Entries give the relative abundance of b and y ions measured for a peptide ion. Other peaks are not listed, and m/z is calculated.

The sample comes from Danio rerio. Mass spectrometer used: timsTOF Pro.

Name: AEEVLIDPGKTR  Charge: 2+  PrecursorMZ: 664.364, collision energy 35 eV
201.087 40 b2
330.130 96 b3
404.262 22 y3
429.198 35 b4
461.283 65 y4
542.282 32 b5
558.336 100 y5
655.366 42 b6
673.363 38 y6
786.447 26 y7
899.531 59 y8
998.599 26 y9
1127.642 8 y10

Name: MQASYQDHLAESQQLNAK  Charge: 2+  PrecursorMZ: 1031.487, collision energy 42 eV
331.143 34 b3
332.193 66 y3
418.175 29 b4
445.277 59 y4
573.336 100 y5
581.239 28 b5
701.394 31 y6
788.426 60 y7
824.324 31 b7
988.506 32 y9
1074.467 35 b9
1145.504 37 b10
1489.638 63 b13

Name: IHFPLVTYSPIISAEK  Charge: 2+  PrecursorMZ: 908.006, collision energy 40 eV
398.219 100 b3
434.225 18 y4
547.309 40 y5
608.355 27 b5
707.424 7 b6
757.445 35 y7
808.472 7 b7
844.477 40 y8
971.535 15 b8
1007.541 18 y9
1058.567 34 b9
1108.589 53 y10
1207.657 16 y11
1320.741 7 y12
1417.794 7 y13
1564.862 36 y14

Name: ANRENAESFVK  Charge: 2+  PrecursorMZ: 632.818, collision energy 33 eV
246.181 15 y2
342.188 32 b3
393.250 32 y3
480.282 100 y4
585.274 11 b5
680.361 41 y6
785.354 25 b7
794.404 11 y7
872.386 67 b8
923.447 41 y8
1019.454 40 b9
1118.522 20 b10

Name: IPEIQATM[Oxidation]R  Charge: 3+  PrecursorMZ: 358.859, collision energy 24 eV
311.652 96 y5++
340.187 52 b3
368.195 28 y6++
423.202 14 y3
432.716 33 y7++
481.242 67 y8++
494.239 30 y4
622.298 95 y5
735.382 100 y6
864.424 81 y7

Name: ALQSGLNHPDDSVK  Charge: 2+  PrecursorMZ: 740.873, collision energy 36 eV
313.187 18 b3
333.213 50 y3
448.240 59 y4
570.325 48 b6
660.320 100 y6
797.379 14 y7
821.426 27 b8
911.422 27 y8
1024.506 14 y9
1033.506 50 b10
1081.527 25 y10
1148.533 12 b11
1168.559 83 y11
1235.565 12 b12
1296.618 11 y12
1334.634 29 b13

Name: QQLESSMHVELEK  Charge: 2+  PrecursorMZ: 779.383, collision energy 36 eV
257.124 18 b2
370.208 60 b3
389.239 87 y3
499.251 100 b4
518.282 32 y4
586.283 95 b5
617.350 39 y5
754.409 32 y6
804.356 73 b7
885.450 15 y7
972.482 32 y8
1059.514 16 y9
1169.526 48 b10
1188.557 16 y10
1301.641 50 y11

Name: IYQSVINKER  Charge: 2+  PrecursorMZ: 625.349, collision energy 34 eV
277.155 14 b2
405.213 12 b3
492.245 14 b4
546.299 34 y4
659.383 78 y5
758.452 82 y6
845.484 100 y7
973.543 70 y8
1136.606 38 y9

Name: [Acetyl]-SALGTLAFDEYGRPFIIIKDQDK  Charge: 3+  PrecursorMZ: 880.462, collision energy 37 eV
314.171 100 b3
371.193 75 b4
390.198 17 y3
472.240 55 b5
505.225 32 y4
585.324 13 b6
633.320 14 y5
656.361 65 b7
686.901 42 y11++
715.412 80 y12++
746.404 37 y6
796.943 48 y13++
859.488 41 y7
890.949 59 b16++
918.978 46 y15++
992.512 28 y16++
1028.031 70 y17++
1084.573 35 y18++
1163.608 65 y20++
1423.685 13 b13

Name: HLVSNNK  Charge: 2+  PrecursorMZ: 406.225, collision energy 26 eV
251.150 73 b2
350.219 30 b3
375.199 100 y3
437.251 24 b4
462.231 34 y4
551.294 50 b5
561.299 64 y5
665.337 20 b6
674.383 80 y6

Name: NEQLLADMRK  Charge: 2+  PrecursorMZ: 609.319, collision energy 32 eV
244.093 34 b2
303.214 26 y2
372.151 80 b3
434.254 70 y3
485.235 47 b4
549.281 33 y4
598.320 31 b5
620.318 100 y5
733.403 60 y6
784.384 26 b7
846.487 43 y7
974.545 34 y8

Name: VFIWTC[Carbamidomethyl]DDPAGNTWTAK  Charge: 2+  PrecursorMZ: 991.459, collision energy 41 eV
247.144 100 b2
319.198 41 y3
360.228 49 b3
505.277 65 y4
546.307 84 b4
606.325 17 y5
647.355 84 b5
720.367 36 y6
777.389 17 y7
807.386 16 b6
848.426 32 y8
922.413 38 b7
945.479 78 y9
1037.440 56 b8
1060.506 14 y10
1175.533 73 y11
1205.530 21 b10
1335.563 22 y12
1436.611 63 y13